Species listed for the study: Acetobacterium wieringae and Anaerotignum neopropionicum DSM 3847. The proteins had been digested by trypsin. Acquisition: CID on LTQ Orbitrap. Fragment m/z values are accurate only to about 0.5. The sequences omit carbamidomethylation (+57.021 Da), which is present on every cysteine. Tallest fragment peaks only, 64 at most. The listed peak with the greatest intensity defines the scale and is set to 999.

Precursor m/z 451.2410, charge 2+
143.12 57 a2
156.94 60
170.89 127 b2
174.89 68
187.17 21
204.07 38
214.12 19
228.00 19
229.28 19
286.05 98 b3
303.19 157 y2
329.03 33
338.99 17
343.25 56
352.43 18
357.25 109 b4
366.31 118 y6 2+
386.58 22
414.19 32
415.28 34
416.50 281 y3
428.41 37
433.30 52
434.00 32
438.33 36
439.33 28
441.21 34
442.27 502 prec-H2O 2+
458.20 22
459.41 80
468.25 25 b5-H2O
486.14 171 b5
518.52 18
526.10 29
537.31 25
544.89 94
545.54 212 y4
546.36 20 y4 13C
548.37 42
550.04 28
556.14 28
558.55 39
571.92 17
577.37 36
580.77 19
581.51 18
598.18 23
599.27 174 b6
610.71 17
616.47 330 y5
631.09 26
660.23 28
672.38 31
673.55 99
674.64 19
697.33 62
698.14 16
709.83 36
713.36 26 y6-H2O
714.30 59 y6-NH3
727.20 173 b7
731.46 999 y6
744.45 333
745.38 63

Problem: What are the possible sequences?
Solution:
#1 GLDAEIQR (confidence 99%)

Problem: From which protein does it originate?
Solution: NAD(P)H-dependent oxidoreductase (FXB42_00640, A0A5D0WV99, Acetobacterium wieringae), residues 29 to 36; it is shared, with other genes numbering 2.